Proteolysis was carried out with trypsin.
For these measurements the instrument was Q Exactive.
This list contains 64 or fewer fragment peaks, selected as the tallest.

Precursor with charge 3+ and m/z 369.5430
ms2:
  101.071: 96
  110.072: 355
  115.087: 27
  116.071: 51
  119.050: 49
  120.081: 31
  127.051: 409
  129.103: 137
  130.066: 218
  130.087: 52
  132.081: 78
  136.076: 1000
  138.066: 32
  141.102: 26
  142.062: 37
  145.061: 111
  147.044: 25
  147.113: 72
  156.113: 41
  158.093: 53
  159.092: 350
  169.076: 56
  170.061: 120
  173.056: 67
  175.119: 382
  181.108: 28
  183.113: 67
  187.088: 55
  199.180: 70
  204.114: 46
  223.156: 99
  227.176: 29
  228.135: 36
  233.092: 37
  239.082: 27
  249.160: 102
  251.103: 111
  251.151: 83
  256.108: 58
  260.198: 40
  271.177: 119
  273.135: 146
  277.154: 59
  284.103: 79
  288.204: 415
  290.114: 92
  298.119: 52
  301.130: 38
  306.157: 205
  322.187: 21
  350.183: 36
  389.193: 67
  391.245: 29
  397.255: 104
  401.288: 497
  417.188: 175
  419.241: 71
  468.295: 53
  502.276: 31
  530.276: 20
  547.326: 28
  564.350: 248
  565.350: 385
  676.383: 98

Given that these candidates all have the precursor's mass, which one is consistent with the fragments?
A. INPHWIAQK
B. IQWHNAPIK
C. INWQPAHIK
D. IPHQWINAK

C, which is INWQPAHIK. Tally of matched b and y ions: 2 for A, 2 for B, 6 for C and 1 for D.

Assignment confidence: firm
Fragment matches: 101.071 imm. Q; 110.072 imm. H; 129.103 y1-H2O; 130.087 y1-NH3; 147.113 y1; 159.092 imm. W; 228.135 b2; 260.198 y2; 397.255 y3; 468.295 y4; 565.350 y5; 676.383 y6-NH3